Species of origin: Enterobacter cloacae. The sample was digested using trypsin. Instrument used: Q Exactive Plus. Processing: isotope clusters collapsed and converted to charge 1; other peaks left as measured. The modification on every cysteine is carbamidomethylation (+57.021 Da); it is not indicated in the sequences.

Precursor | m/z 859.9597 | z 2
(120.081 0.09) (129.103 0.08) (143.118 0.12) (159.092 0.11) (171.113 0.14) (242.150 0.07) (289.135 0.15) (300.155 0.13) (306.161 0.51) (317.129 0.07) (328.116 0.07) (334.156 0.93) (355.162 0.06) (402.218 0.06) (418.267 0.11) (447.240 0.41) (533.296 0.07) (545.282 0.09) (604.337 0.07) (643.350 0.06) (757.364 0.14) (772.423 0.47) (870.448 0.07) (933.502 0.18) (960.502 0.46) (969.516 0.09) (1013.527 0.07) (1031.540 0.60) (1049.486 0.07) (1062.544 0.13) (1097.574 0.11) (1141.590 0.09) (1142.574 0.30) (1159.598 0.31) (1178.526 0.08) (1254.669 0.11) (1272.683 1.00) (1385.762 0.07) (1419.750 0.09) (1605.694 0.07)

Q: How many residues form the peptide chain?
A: Residue count: 16.

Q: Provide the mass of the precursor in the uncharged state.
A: Applying (m/z − 1.00728) × 2 yields 1717.905 Da.

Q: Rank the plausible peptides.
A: WFILQATSPAADALSK
Chance of being right: 99%

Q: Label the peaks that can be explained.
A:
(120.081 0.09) [immonium F] (129.103 0.08) [y1-H2O] (143.118 0.12) [n/a] (159.092 0.11) [immonium W] (171.113 0.14) [n/a] (242.150 0.07) [int(LQ)] (289.135 0.15) [n/a] (300.155 0.13) [int(DAL)] (306.161 0.51) [a2] (317.129 0.07) [n/a] (328.116 0.07) [n/a] (334.156 0.93) [b2] (355.162 0.06) [int(PAAD)] (402.218 0.06) [n/a] (418.267 0.11) [y4] (447.240 0.41) [b3] (533.296 0.07) [y5] (545.282 0.09) [n/a] (604.337 0.07) [y6] (643.350 0.06) [n/a] (757.364 0.14) [n/a] (772.423 0.47) [y8] (870.448 0.07) [n/a] (933.502 0.18) [n/a] (960.502 0.46) [y10] (969.516 0.09) [n/a] (1013.527 0.07) [y11-H2O] (1031.540 0.60) [y11] (1049.486 0.07) [n/a] (1062.544 0.13) [n/a] (1097.574 0.11) [b10-H2O] (1141.590 0.09) [y12-H2O] (1142.574 0.30) [y12-NH3] (1159.598 0.31) [y12] (1178.526 0.08) [n/a] (1254.669 0.11) [y13-H2O] (1272.683 1.00) [y13] (1385.762 0.07) [y14] (1419.750 0.09) [n/a] (1605.694 0.07) [n/a]

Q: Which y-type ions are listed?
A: y4, y5, y6, y8, y10, y11, y12, y13 and y14.

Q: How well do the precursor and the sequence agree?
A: Since the calculated m/z is 859.9592, the error works out to +0.5 ppm.

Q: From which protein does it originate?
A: Aminopeptidase N (DP202_15490, A0A330G7J8), residues 749 to 764 (other genes whose proteins hold it: 2).